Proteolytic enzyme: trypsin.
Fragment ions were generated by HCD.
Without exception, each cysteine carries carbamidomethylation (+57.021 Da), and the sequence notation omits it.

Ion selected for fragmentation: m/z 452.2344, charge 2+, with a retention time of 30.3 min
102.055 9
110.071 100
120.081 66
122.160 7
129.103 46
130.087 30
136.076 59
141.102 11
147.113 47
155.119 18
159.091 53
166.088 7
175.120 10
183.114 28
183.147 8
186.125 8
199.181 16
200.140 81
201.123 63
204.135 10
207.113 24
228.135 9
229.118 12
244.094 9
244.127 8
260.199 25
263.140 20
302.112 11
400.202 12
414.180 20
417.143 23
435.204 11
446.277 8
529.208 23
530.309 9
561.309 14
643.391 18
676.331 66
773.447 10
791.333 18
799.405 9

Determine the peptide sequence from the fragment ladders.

The precursor m/z of 452.2344 at charge 2+ translates to a neutral mass of 902.454 Da.

The y ladder begins at 19.018 (water plus a proton) and is read from the C-terminus:
y1 147.113: +128.095 = K
y2 260.199: +113.086 = L/I
y3 446.277: +186.078 = W
y4 561.309: +115.032 = D
y5 676.331: +115.022 = D
From the last y ion to the whole peptide (MH+): 227.13 = a mass that would fit A + R, or L/I + N, or Q + V

Combined: <gap 227.13>DDWLK. These steps give only the mass of each gap. L = Leu or Ile.

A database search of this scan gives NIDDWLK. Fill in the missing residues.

NI accounts for the 227.13 gap (calc. 227.127).
Whole peptide: calculated 902.450 Da, measured 902.454.

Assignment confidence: 0.99
Fragment assignments: 147.113 y1 | 260.199 y2 | 446.277 y3 | 561.309 y4 | 676.331 y5 | 228.135 b2 | 129.103 y1-H2O | 130.087 y1-NH3 | 200.140 a2 | 417.143 internal-DDW | 159.091 imm(W)